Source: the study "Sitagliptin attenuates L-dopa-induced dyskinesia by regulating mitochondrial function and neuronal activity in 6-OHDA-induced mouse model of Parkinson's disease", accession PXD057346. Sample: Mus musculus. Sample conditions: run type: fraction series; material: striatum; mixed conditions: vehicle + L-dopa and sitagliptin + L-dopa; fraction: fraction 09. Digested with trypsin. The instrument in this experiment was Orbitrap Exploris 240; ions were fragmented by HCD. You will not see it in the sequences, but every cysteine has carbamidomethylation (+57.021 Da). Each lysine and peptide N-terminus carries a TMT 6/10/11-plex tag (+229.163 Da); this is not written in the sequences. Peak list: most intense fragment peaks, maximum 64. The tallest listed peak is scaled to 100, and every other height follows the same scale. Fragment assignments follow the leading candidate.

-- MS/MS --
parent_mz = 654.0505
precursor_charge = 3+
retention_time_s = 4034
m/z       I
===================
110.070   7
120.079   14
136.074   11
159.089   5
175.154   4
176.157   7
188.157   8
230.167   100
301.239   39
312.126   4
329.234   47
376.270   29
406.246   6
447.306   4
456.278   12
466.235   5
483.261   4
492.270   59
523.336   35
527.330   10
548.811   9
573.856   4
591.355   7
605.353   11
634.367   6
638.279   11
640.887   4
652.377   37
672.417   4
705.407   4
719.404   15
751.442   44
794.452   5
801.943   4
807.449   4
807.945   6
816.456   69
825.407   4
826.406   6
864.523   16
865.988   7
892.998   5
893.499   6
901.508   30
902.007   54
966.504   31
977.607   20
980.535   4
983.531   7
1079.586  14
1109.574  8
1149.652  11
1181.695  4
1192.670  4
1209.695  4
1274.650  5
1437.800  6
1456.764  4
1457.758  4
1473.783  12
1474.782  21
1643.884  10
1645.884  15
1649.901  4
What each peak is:
y1	376.27
y2	523.34
y3	652.38
y4	751.44
y5	864.52
y6	977.61
y8	1149.65
y12++	816.46
b1	329.23
b3	527.33
b5++	406.25
b7	983.53
b7++	492.27
b8++	548.81
b9	1209.70
b9++	605.35
b11	1437.80
b11++	719.40
y3-H2O	634.37
y12-H2O++	807.45
y12-NH3++	807.95
b5-NH3	794.45
b7-NH3	966.50
b7-H2O++	483.26
b8-NH3	1079.59
b9-NH3	1192.67
a1	301.24
a9	1181.70
imm(F)	120.08
whole tag	230.17
Interpretation: VPTQRGDLIVEFK
Confidence in the match: 0.99
Alternative assignments: none found
Chemical formula: C84[13C]8H152N20[15N]2O24
Monoisotopic mass: 1959.1559 Da
Precursor error: -13.4 ppm
Bonds covered: 9 of 12
From protein: DnaJ homolog subfamily B member 5 (Dnajb5, O89114)
Measured neutral mass: 1959.130 Da
Order not fixed by the main ion series: P2-T3, Q4-R5, G6-D7